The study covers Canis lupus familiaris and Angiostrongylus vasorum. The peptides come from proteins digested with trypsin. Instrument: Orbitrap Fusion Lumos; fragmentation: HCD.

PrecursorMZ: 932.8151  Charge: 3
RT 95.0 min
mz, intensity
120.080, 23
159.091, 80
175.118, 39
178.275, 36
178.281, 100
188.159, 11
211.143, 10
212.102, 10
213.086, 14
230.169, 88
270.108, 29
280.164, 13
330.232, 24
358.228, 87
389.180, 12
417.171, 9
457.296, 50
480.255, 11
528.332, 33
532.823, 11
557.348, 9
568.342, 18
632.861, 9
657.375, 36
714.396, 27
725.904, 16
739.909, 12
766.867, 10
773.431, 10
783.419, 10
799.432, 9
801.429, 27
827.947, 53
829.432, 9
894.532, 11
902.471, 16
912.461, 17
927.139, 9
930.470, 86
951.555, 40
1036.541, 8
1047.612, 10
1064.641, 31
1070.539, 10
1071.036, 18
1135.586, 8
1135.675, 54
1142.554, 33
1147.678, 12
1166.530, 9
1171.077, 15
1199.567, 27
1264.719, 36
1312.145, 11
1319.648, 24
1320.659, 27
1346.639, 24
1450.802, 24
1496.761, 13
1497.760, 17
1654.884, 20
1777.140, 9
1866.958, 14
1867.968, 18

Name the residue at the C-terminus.
Arginine (R).

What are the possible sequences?
[+229.1629]-QVAEGSEPDGFWEALGGK[+229.1629]AAYR
Probability: 99%

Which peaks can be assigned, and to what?
120.080  F immonium
159.091  W immonium
175.118  y1
213.086  int PD
230.169  tag ion
270.108  int PDG
330.232  a1
358.228  b1
457.296  b2
480.255  y4
528.332  b3
532.823  y8++
568.342  y9++
632.861  y10++
657.375  b4
714.396  b5
725.904  y11++
773.431  a6
783.419  b6-H2O
799.432  y12++
801.429  b6
827.947  y13++
894.532  y6
902.471  a7
912.461  b7-H2O
927.139  parent-NH3+++
930.470  b7
951.555  y7
1047.612  y8-NH3
1064.641  y8
1070.539  y18++
1071.036  y18++ M+1
1135.675  y9
1142.554  b9
1199.567  b10
1264.719  y10
1346.639  b11
1450.802  y11
1654.884  y13
1866.958  y15
1867.968  y15 M+1